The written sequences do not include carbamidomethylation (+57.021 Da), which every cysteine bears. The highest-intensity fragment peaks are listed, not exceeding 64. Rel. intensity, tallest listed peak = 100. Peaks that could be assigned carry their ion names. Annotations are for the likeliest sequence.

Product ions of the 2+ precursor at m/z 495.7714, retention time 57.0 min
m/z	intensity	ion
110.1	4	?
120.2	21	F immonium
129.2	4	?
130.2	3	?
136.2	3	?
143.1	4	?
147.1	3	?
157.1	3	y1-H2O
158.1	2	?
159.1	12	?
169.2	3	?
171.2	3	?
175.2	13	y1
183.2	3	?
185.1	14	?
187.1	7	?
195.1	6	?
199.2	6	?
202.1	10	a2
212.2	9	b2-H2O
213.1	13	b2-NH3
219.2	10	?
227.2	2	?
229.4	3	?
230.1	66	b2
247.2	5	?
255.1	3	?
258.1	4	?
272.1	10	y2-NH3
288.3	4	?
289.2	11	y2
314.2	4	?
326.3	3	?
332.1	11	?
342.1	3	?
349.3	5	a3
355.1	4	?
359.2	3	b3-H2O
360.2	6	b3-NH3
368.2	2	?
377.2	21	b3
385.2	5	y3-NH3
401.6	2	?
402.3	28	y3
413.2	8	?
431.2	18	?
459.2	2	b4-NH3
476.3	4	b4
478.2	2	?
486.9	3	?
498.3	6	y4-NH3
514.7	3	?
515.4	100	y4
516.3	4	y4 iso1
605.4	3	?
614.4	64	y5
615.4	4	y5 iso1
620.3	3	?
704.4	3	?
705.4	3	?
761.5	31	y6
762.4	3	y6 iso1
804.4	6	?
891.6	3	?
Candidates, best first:
#1 DNFVLLNR (prob. 99%)
Modified residues: none
Chemical formula: C44H71N13O13
Precursor mass error: -1.2 ppm
Explained intensity: 70%
Bond coverage: 6 of 7
Neutral mass: 989.528 Da

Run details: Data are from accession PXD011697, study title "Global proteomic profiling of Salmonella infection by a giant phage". Conditions of this sample: organism: Salmonella enterica serovar Typhimurium; material: cells; medium: M9CA medium with glucose. The protein sample was treated with trypsin for digestion. Recorded on Orbitrap Fusion Lumos. Fragment m/z values are accurate only to about 0.5.